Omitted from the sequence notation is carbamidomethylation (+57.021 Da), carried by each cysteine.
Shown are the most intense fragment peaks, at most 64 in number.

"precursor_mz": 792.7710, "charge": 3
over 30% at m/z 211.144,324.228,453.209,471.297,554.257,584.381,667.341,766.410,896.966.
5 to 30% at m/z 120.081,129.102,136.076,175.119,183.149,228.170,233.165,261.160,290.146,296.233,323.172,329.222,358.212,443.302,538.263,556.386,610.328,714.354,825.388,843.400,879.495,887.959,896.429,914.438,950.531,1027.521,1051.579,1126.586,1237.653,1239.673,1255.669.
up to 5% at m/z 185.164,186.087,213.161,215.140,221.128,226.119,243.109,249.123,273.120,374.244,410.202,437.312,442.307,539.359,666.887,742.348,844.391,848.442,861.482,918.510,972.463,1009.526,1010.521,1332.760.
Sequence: FLPLIPPQSQGFTAIVLTYDR
Confidence: 0.99
Chemical formula: C113H174N26O30
Calculated mass: 2375.2889 Da
From protein: Exostosin-2 (EXT2, Q93063)
Protein positions: 445-465
Species: Homo sapiens
Annotated peaks: 120.081 = imm. F; 136.076 = imm. Y; 175.119 = y1+; 183.149 = internal LP-CO; 185.164 = internal IV-CO; 186.087 = internal QG; 211.144 = internal LP; 213.161 = internal IV; 215.140 = internal LT; 221.128 = internal FT-CO; 226.119 = internal PQ; 233.165 = a2+; 249.123 = internal FT; 261.160 = b2+; 273.120 = y2-NH3+; 290.146 = y2+; 323.172 = internal PPQ; 324.228 = internal LPL; 358.212 = b3+; 410.202 = internal PPQS; 437.312 = internal LPLI; 443.302 = a4+; 453.209 = y3+; 471.297 = b4+; 538.263 = internal PPQSQ; 554.257 = y4+; 556.386 = a5+; 584.381 = b5+; 667.341 = y5+; 766.410 = y6+; 848.442 = y15++; 861.482 = y7-H2O+; 879.495 = y7+; 887.959 = y16-H2O++; 896.966 = y16++; 950.531 = y8+; 1051.579 = y9+; 1237.653 = y11-H2O+; 1255.669 = y11+

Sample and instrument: Organism(s): Homo sapiens. MS2 fragmentation method: HCD.